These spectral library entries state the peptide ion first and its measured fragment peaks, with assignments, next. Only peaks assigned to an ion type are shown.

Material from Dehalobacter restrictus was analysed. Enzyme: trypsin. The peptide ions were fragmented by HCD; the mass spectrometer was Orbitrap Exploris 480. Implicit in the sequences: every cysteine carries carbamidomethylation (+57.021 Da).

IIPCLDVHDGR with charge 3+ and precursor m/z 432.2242
  110.0712,79 (H immonium)
  175.1191,39 (y1)
  199.1806,100 (a2)
  227.1761,24 (b2)
  232.1409,65 (y2)
  292.1519,23 (y5++)
  484.2259,32 (y4)
  534.7487,29 (y9++)
  583.2947,42 (y5)
  698.3210,51 (y6)
  811.4041,59 (y7)
  971.4350,50 (y8)
Confidence: 99%

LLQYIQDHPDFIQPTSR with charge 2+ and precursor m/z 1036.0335
  175.1190,7 (y1)
  199.1807,13 (a2)
  227.1757,10 (b2)
  242.1505,7 (internal-LQ)
  292.1297,8 (internal-QY)
  355.2340,45 (b3)
  405.2133,14 (internal-LQY)
  443.2251,7 (y4-NH3)
  460.2515,40 (y4)
  490.3020,9 (a4)
  518.2973,27 (b4)
  588.3101,18 (y5)
  599.3046,8 (y10++)
  603.3852,6 (a5)
  631.3815,9 (b5)
  701.3947,7 (y6)
  712.3367,7 (y12-NH3++)
  777.3885,9 (y13++)
  848.4618,29 (y7)
  858.9198,14 (y14++)
  874.4647,6 (b7)
  913.9453,6 (y15-H2O++)
  914.4376,14 (y15-NH3++)
  922.9483,10 (y15++)
  963.4932,7 (y8)
  979.4935,6 (y16++)
  983.5302,11 (a8)
  1011.5252,19 (b8)
  1027.0316,6 (parent-H2O++)
  1027.5262,9 (parent-NH3++)
  1060.5416,100 (y9)
  1197.6010,46 (y10)
  1223.6077,7 (b10)
  1312.6277,24 (y11)
  1423.6637,8 (y12-NH3)
  1440.6866,28 (y12)
  1483.7539,6 (b12)
  1553.7721,12 (y13)
  1611.8165,7 (b13)
  1716.8315,8 (y14)
Confidence: 99%

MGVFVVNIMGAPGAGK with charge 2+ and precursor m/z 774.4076
  120.0807,11 (F immonium)
  129.1021,3 (y1-H2O)
  189.0693,24 (b2)
  204.1345,7 (y2)
  214.1188,3 (internal-VN)
  219.1495,11 (internal-VF-CO)
  226.1187,4 (internal-GAP)
  247.1445,12 (internal-VF)
  260.1433,6 (a3)
  275.1718,4 (y3)
  283.1408,3 (internal-GAPG)
  288.1380,37 (b3)
  304.1657,11 (internal-GVF)
  327.2032,3 (internal-VNI)
  332.1934,3 (y4)
  346.2128,3 (internal-VFV)
  403.2341,9 (internal-GVFV)
  407.2108,12 (a4)
  429.2455,100 (y5)
  435.2061,16 (b4)
  500.2831,10 (y6)
  506.2797,10 (a5)
  534.2744,9 (b5)
  557.3041,26 (y7)
  688.3443,32 (y8)
  801.4289,9 (y9)
  915.4713,24 (y10)
  1014.5399,27 (y11)
  1113.6063,10 (y12)
  1260.6758,5 (y13)
Confidence: 99%

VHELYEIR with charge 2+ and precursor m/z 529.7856
  110.0712,41 (H immonium)
  136.0757,4 (Y immonium)
  158.0923,4 (y1-NH3)
  175.1190,14 (y1)
  209.1398,16 (a2)
  237.1349,47 (b2)
  239.1142,5 (internal-HE-CO)
  240.1344,5 (b4++)
  243.1343,3 (internal-EL)
  267.1092,15 (internal-HE)
  271.1771,3 (y2-NH3)
  288.2033,26 (y2)
  293.1133,3 (internal-YE)
  366.1772,17 (b3)
  480.2506,51 (y7++)
  580.3085,15 (y4)
  693.3925,45 (y5)
  804.4243,8 (y6-H2O)
  822.4346,100 (y6)
  959.4943,5 (y7)
Confidence: 99%

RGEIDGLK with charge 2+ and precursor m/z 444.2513
  129.1022,91 (y1-H2O)
  130.0862,72 (y1-NH3)
  147.1127,100 (y1)
  260.1976,12 (y2)
  317.2184,42 (y3)
  343.1725,20 (b3)
  428.2623,9 (a4)
  432.2455,13 (y4)
  435.2456,15 (parent-H2O++)
  435.7381,9 (parent-NH3++)
  456.2554,18 (b4)
  554.2557,10 (b5-NH3)
  571.2831,84 (b5)
  600.3102,12 (a6)
  611.2789,8 (b6-NH3)
  628.3043,82 (b6)
  713.3932,68 (a7)
  741.3888,37 (b7)
Confidence: 99%